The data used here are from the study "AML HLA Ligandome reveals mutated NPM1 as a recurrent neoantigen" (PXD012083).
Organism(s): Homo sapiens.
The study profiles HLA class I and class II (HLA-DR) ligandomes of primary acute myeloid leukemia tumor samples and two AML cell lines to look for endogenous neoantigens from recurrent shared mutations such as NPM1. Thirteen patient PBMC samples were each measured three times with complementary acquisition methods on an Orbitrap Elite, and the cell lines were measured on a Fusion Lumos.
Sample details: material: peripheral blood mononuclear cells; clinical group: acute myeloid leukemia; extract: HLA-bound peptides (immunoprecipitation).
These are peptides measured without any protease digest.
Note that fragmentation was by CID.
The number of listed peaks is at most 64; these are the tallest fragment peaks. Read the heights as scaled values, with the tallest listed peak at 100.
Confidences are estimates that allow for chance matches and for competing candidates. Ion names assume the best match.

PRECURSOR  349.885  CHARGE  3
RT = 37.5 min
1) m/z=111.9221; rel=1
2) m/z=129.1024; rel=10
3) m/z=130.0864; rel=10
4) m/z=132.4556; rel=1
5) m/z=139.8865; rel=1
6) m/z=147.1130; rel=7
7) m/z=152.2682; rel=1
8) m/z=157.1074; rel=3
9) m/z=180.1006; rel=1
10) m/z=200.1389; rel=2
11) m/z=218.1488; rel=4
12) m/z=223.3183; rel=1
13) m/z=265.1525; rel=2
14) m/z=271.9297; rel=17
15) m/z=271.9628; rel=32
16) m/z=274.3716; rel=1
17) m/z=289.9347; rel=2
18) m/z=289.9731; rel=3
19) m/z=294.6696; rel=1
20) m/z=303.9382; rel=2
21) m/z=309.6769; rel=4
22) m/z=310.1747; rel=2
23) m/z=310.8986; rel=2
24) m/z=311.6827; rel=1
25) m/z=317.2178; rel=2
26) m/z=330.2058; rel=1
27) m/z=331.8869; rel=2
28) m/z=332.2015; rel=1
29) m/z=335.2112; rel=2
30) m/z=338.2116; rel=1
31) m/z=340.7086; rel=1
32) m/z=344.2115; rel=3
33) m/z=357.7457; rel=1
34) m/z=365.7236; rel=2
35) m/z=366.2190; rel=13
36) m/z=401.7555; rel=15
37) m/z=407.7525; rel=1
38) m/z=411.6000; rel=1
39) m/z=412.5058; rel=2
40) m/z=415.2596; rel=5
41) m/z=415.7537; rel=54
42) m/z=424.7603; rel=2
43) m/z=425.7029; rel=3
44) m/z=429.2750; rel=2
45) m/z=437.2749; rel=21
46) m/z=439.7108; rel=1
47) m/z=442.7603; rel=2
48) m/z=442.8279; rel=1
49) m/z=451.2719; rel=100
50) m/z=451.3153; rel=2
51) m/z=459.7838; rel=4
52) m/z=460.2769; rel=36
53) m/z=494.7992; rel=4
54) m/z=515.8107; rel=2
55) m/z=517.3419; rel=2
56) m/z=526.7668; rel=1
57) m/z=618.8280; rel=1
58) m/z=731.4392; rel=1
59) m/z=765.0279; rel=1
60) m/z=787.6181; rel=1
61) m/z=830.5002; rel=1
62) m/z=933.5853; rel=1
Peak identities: y1 +K at 147.1130, y2 +A at 218.1488, y3 +V at 317.2178, b2^2 +RR at 157.1074, b3 +F at 460.2769, b5^2 +AS at 309.6769, b6^2 +I at 366.2190, b7 +V at 830.5002, b7^2 at 415.7537, b8^2 +A at 451.2719, y1-H2O at 129.1024, y1-NH3 at 130.0864, y2-H2O at 200.1389, b8-NH3^2 at 442.7603, p-NH3^3 at 344.2115
Best candidate: RRFASIVAK - high, 99%
Modifications: none
Elemental formula: C47H82N16O11
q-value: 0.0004
Protein: Protein strawberry notch homolog 2 (SBNO2, Q9Y2G9)